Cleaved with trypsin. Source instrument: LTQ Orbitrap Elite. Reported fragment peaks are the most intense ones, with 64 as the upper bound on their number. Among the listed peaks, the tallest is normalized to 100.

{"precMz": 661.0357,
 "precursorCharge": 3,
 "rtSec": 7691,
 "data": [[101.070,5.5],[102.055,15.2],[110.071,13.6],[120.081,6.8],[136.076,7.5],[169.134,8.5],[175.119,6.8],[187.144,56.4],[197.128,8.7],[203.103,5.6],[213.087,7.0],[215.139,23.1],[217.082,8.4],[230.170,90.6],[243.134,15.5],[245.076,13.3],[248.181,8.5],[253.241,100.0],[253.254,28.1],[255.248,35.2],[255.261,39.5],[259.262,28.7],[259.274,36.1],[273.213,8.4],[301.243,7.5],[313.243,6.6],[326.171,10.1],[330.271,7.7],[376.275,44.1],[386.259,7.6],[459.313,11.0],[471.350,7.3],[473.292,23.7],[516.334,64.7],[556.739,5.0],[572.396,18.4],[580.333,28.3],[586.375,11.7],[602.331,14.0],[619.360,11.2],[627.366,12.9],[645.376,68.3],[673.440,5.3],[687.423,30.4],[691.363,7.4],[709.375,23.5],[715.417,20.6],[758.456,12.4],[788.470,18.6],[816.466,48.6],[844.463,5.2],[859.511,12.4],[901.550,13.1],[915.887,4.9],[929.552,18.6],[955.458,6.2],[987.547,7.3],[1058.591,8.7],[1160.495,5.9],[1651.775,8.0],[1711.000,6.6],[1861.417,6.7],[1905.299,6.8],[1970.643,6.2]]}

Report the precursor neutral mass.
That works out to 1980.085 Da: (m/z − 1.00728) × 3.

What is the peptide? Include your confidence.
TLK[TMT6plex]DELETIEGM[Oxidation]K[TMT6plex] - 99%

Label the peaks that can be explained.
376.275 [y1]; 580.333 [y3]; 709.375 [y4]; 215.139 [b2]; 572.396 [b3]; 687.423 [b4]; 816.466 [b5]; 929.552 [b6]; 1058.591 [b7]; 459.313 [y2-CH4SO]; 516.334 [y3-CH4SO]; 645.376 [y4-CH4SO]; 691.363 [y4-H2O]; 758.456 [y5-CH4SO]; 859.511 [y6-CH4SO]; 197.128 [b2-H2O]; 187.144 [a2]; 788.470 [a5]; 901.550 [a6]; 586.375 [internal LK[TMT6plex]D]; 602.331 [internal K[TMT6plex]DE]; 715.417 [internal LK[TMT6plex]DE]; 102.055 [E immonium]; 230.170 [tag ion]